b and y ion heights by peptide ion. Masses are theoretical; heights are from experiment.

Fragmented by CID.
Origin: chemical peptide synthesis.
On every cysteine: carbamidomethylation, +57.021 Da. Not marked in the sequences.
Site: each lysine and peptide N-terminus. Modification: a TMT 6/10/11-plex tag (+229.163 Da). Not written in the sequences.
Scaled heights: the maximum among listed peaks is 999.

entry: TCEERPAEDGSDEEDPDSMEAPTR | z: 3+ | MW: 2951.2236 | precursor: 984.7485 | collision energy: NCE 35
331.218 : 10 b1+
373.219 : 20 y3+
444.257 : 150 y4+
453.221 : 50 b5++
491.249 : 30 b2+
537.266 : 20 b7++
573.299 : 10 y5+
601.787 : 90 b8++
620.291 : 140 b3+
659.301 : 999 b9++
687.812 : 10 b10++
704.340 : 20 y6+
731.328 : 20 b11++
749.334 : 80 b4+
788.841 : 739 b12++
791.372 : 460 y7+
853.362 : 110 b13++
905.435 : 50 b5+
906.399 : 20 y8+
917.884 : 100 b14++
940.360 : 20 y17++
975.397 : 330 b15++
975.879 : 320 y18++
1003.451 : 989 y9+
1024.405 : 10 y19++
1073.525 : 10 b7+
1081.437 : 240 b17++
1102.456 : 60 y20++
1118.478 : 70 y10+
1166.977 : 120 y21++
1202.567 : 20 b8+
1247.521 : 40 y11+
1254.995 : 230 b20++
1290.513 : 70 b21++
1311.514 : 30 y23++
1317.594 : 70 b9+
1376.563 : 180 y12+
1389.563 : 20 b23++
1491.590 : 10 y13+
1576.675 : 10 b12+
1635.644 : 270 y15+
1750.671 : 20 y16+
1949.787 : 20 b15+
1950.750 : 10 y18+

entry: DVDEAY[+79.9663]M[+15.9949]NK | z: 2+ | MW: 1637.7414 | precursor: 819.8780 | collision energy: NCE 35
345.197 : 250 b1+
376.276 : 170 y1+
444.266 : 150 b2+
476.214 : 10 y5++
490.319 : 80 y2+
559.292 : 999 b3+
598.249 : 10 y7++
637.354 : 40 y3+
647.783 : 20 y8++
688.335 : 240 b4+
759.372 : 160 b5+
880.384 : 60 y4+
951.421 : 160 y5+
1002.402 : 110 b6+
1080.463 : 60 y6+
1149.437 : 80 b7+
1195.490 : 120 y7+
1263.480 : 100 b8+
1294.559 : 130 y8+

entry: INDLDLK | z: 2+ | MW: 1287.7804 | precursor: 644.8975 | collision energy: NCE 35
343.254 : 90 b1+
376.276 : 120 y1+
457.297 : 40 b2+
489.360 : 999 y2+
572.324 : 759 b3+
604.387 : 80 y3+
685.408 : 60 b4+
717.471 : 589 y4+
800.435 : 979 b5+
832.498 : 50 y5+
913.519 : 90 b6+
946.541 : 230 y6+

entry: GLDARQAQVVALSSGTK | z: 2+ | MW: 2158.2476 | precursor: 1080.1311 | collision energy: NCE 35
376.276 : 40 y1+
400.276 : 10 b2+
477.323 : 10 y2+
515.303 : 120 b3+
534.345 : 40 y3+
535.301 : 10 b8++
586.340 : 20 b4+
621.377 : 50 y4+
634.370 : 10 b10++
669.888 : 20 b11++
708.409 : 130 y5+
709.414 : 20 y12++
726.430 : 20 b12++
742.441 : 20 b5+
787.465 : 20 y13++
821.493 : 70 y6+
822.983 : 999 y14++
841.973 : 10 b15++
870.500 : 20 b6+
880.497 : 30 y15++
892.530 : 140 y7+
941.537 : 20 b7+
991.599 : 70 y8+
1069.595 : 10 b8+
1090.667 : 20 y9+
1168.664 : 40 b9+
1218.725 : 20 y10+
1267.732 : 80 b10+
1289.763 : 30 y11+
1338.769 : 60 b11+
1417.821 : 30 y12+
1451.853 : 90 b12+
1538.885 : 30 b13+
1625.917 : 20 b14+
1644.959 : 130 y14+
1682.939 : 10 b15+
1783.986 : 20 b16+

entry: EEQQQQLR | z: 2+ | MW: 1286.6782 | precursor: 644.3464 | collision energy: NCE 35
288.203 : 80 y2+
359.213 : 539 b1+
400.722 : 20 y6++
416.262 : 110 y3+
465.244 : 20 y7++
488.255 : 949 b2+
544.320 : 320 y4+
616.314 : 899 b3+
672.379 : 270 y5+
744.373 : 739 b4+
800.437 : 999 y6+
872.431 : 549 b5+
929.480 : 709 y7+
1000.490 : 749 b6+
1113.574 : 689 b7+

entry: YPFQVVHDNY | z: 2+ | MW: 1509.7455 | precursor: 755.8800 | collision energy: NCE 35
393.234 : 140 b1+
411.151 : 10 y3+
548.210 : 420 y4+
550.808 : 290 b7++
559.767 : 20 y9++
608.322 : 659 b8++
637.355 : 60 b3+
647.278 : 170 y5+
665.343 : 999 b9++
746.347 : 130 y6+
765.413 : 160 b4+
864.482 : 450 b5+
874.405 : 10 y7+
963.550 : 969 b6+
1100.609 : 70 b7+
1118.526 : 150 y9+
1215.636 : 10 b8+

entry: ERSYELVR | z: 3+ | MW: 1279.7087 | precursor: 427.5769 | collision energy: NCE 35
175.119 : 380 y1+
258.161 : 360 b2++
274.187 : 130 y2+
301.677 : 90 b3++
340.192 : 20 y5++
359.213 : 120 b1+
383.208 : 80 b4++
383.708 : 40 y6++
387.271 : 500 y3+
447.730 : 689 b5++
461.759 : 150 y7++
504.272 : 999 b6++
516.314 : 340 y4+
553.806 : 849 b7++
679.377 : 150 y5+
766.409 : 120 y6+
894.452 : 30 b5+
1007.536 : 90 b6+

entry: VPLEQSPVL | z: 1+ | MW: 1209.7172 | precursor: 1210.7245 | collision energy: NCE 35
415.255 : 20 y4+
539.375 : 70 b3+
543.314 : 10 y5+
668.418 : 290 b4+
796.477 : 450 b5+
882.493 : 819 y8+
883.509 : 999 b6+
980.561 : 30 b7+
1079.630 : 460 b8+

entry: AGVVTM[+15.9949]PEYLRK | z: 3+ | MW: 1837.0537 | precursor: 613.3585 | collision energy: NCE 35
404.766 : 999 y4++
591.331 : 999 y7++
740.923 : 333 y10++
769.434 : 333 y11++
804.449 : 333 b6+
808.524 : 999 y4+

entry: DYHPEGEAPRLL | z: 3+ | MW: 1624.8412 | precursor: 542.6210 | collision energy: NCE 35
323.163 : 40 b3++
345.197 : 200 b1+
371.690 : 10 b4++
436.211 : 100 b5++
464.722 : 20 b6++
491.272 : 999 y9++
498.340 : 100 y4+
508.260 : 100 b2+
529.243 : 40 b7++
564.762 : 70 b8++
569.377 : 110 y5+
641.333 : 180 y11++
645.319 : 749 b3+
698.420 : 30 y6+
755.441 : 350 y7+
884.484 : 80 y8+
981.536 : 100 y9+